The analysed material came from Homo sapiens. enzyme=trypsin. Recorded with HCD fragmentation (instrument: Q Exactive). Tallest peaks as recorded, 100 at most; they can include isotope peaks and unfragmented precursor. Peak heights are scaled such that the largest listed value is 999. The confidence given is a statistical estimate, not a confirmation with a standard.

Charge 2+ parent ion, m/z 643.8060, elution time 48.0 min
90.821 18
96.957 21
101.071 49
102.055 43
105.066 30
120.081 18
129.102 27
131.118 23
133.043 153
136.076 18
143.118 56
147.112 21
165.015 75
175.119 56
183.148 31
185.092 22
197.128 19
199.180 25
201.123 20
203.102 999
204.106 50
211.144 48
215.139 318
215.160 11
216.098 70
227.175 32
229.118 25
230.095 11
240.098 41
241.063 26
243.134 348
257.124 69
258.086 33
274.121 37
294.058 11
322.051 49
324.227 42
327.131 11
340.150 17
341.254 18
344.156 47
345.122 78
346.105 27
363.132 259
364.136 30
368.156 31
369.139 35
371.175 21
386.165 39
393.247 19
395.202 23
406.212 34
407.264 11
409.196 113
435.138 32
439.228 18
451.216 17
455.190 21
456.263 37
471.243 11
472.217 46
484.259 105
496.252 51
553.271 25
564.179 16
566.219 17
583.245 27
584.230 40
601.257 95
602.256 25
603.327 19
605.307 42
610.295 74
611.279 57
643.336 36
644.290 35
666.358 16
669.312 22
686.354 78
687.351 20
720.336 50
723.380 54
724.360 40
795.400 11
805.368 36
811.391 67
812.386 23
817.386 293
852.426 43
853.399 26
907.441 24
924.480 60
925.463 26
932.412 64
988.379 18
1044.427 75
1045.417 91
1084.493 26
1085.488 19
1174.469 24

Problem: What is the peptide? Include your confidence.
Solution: SQQQEPLLC[+57.0215]PS (confidence 99%)

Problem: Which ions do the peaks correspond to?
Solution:
m/z 203.102: y2
m/z 363.132: y3
m/z 686.354: y6
m/z 216.098: b2
m/z 344.156: b3
m/z 472.217: b4
m/z 601.257: b5
m/z 811.391: b7
m/z 924.480: b8
m/z 185.092: y2-H2O
m/z 345.122: y3-H2O
m/z 327.131: b3-NH3
m/z 455.190: b4-NH3
m/z 583.245: b5-H2O
m/z 584.230: b5-NH3
m/z 907.441: b8-NH3
m/z 324.227: int. PLL
m/z 368.156: int. QQE-H2O
m/z 371.175: int. LC[+57.0215]P
m/z 386.165: int. QQE
m/z 484.259: int. PLLC[+57.0215]
m/z 101.071: imm Q
m/z 102.055: imm E
m/z 133.043: imm C(cam)
m/z 204.106: y2 isotope
m/z 364.136: y3 isotope
m/z 602.256: b5 isotope
m/z 687.351: y6 isotope

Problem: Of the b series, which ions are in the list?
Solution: b2, b3, b4, b5, b7 and b8.

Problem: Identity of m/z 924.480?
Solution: At m/z 924.480: b8, corresponding to the first 8 residues (SQQQEPLL), charge 1+.

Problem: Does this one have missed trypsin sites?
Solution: None were missed.

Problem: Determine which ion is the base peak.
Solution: m/z: 203.102 | Ion: y2 | Description: the last 2 residues (PS), charge 1+